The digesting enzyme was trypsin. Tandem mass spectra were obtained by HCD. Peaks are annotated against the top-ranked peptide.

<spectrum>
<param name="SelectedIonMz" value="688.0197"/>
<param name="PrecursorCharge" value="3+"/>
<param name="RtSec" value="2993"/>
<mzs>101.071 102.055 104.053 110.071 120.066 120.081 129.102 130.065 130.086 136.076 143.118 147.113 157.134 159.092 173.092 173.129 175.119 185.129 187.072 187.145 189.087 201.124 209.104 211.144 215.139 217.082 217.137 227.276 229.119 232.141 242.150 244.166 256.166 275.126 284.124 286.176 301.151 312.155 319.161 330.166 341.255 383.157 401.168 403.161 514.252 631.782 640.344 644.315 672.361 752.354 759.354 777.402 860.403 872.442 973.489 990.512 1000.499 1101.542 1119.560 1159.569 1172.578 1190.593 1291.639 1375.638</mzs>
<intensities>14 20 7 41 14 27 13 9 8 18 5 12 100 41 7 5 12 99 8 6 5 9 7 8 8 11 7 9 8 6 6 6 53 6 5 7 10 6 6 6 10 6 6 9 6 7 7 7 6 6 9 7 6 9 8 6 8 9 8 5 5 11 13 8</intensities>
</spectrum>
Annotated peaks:
mz,ion
120.066,y1+ +T
319.161,y3+ +QA
640.344,y6+ +HAI
777.402,y7+ +H
990.512,y9+ +NV
1119.560,y10+ +E
1190.593,y11+ +A
1291.639,y12+ +T
185.129,b2+ +LA
256.166,b3+ +A
102.055,y1-H2O+
173.092,y2-H2O+
301.151,y3-H2O+
973.489,y9-NH3+
1101.542,y10-H2O+
1172.578,y11-H2O+
157.134,a2+
187.145,internal IT-CO
189.087,internal TD-CO
209.104,internal HA
215.139,internal IT
217.082,internal TD
242.150,internal IQ
275.126,internal HH
286.176,internal AIT
312.155,internal ITD-H2O
330.166,internal ITD
403.161,internal TDW
101.071,imm Q
110.071,imm H
159.092,imm W
Potential peptides: {"LAAITDWTAENVHHAIQAT": "confident"}
Modified residues: none | Formula: C91H140N26O29 | Bond coverage: 10 of 18 | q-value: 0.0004 | Neutral mass: 2061.037 Da | Peptide ends: one end was not made by the enzyme | Order taken from the database: L1-A2, I4-W7, N11-V12, H14-I16, Q17-A18